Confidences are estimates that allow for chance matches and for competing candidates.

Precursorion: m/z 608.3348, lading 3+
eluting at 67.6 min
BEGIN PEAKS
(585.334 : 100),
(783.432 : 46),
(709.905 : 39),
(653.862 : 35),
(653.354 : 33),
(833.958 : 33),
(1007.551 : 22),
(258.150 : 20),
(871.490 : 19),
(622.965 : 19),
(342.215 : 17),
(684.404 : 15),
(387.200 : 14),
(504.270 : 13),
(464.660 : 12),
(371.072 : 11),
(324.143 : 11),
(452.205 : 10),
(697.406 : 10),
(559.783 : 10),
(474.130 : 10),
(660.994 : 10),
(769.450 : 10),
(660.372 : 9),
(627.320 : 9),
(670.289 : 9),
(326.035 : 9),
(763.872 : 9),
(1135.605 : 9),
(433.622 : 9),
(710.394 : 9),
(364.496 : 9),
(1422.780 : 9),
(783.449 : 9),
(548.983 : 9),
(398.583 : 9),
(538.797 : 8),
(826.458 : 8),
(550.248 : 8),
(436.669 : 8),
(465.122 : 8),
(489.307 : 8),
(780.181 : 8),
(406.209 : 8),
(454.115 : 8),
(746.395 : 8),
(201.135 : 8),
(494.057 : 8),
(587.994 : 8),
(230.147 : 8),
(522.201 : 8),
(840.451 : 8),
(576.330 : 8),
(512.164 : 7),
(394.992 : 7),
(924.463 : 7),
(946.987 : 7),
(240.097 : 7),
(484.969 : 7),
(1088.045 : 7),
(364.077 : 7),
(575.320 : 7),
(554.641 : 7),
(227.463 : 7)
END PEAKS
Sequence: (cam)-VTFLGLQHWVPELAR
Match probability: 80%
Not ruled out: none
Peak annotations: 230.15 a2; 258.15 b2; 324.14 int HW; 342.22 y3-NH3; 387.20 b3-H2O; 452.21 int QHW; 504.27 y8++; 559.78 y9-NH3++; 575.32 b5; 585.33 y5; 653.35 y11++; 684.40 y6; 709.91 y12++; 783.43 y13++; 833.96 y14++; 1007.55 y8; 1135.61 y9

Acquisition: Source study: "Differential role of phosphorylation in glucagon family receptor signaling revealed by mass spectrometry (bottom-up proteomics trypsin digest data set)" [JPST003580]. Organism(s): Homo sapiens. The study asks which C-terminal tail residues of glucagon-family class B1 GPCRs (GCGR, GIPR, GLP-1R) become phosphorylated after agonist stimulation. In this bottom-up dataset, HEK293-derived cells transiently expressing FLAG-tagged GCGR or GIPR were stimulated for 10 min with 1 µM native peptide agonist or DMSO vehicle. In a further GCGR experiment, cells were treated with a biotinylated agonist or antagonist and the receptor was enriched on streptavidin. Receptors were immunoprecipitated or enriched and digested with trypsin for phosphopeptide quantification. Sample details: strain: FreeStyle 293-F; material: cells; treatment: biotinylated GCGR antagonist; dose: 1 µM; time: 10 min. Proteolysis: trypsin.